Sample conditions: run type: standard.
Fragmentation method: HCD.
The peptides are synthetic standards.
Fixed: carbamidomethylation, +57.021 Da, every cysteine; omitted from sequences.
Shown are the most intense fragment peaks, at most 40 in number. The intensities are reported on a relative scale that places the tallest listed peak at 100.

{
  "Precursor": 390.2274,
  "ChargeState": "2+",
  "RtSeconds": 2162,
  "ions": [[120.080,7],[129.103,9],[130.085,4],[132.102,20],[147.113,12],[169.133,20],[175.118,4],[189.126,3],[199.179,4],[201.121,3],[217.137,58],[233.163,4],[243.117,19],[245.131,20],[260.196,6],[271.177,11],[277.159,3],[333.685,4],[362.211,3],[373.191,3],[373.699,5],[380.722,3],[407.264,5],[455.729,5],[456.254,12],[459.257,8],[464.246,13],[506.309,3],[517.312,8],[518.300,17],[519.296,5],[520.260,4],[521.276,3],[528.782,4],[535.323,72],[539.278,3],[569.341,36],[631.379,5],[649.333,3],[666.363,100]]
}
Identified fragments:
y1+ 147.11
y2+ 260.20
y3+ 407.26
y4+ 535.32
y5+ 666.36
y5++ 333.69
b2+ 245.13
b3+ 373.19
b4+ 520.26
y1-H2O+ 129.10
y1-NH3+ 130.09
y4-H2O+ 517.31
y4-NH3+ 518.30
y5-NH3+ 649.33
a2+ 217.14
imm(F) 120.08
Call: IMQFIK, probability 0.99
Molecular formula: C37H62N8O8S; Precursor error: -1.1 ppm; Intensity explained: 63%; Precursor neutral mass: 778.440 Da